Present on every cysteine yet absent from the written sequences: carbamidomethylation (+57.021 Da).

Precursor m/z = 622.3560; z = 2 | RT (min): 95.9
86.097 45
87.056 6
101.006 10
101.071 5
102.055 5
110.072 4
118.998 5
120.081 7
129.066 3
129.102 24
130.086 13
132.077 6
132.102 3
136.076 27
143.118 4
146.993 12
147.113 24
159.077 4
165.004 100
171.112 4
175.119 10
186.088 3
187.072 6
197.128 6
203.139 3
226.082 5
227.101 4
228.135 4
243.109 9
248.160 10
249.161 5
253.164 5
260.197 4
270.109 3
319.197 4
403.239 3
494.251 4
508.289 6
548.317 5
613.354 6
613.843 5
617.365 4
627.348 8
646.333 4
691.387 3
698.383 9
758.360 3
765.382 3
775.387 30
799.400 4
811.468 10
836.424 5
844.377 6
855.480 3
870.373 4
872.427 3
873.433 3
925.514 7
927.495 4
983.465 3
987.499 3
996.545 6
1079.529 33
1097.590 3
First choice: LRLEDAINATK
Match confidence: 45%
Also possible: LRIEDALNATK [45%]
Peak identities (best match):
ion	m/z
Imm-L/I	86.097
Imm-N	87.056
Imm-E	102.055
y_1-18	129.102
y_1-17	130.086
y_1	147.113
y_2	248.160
b_2-17	253.164
y_3	319.197
p-18(2+)	613.354
p-17(2+)	613.843
y_6	617.365
b_5	627.348
b_6	698.383
b_7	811.468
b_8	925.514
b_9	996.545
b_10	1097.590

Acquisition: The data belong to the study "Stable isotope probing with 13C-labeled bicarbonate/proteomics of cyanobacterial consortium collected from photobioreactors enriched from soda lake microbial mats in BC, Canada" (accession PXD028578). Conditions of this sample: organism: cyanobacterial consortium (Candidatus Phormidium alkaliphilum with heterotrophic bacteria); material: cell pellet; treatment: 13C-bicarbonate (2% 13C); setting: stirred photobioreactor, 16:8 h light:dark. For digestion, trypsin was used. Fragmentation: HCD; instrument: Q Exactive.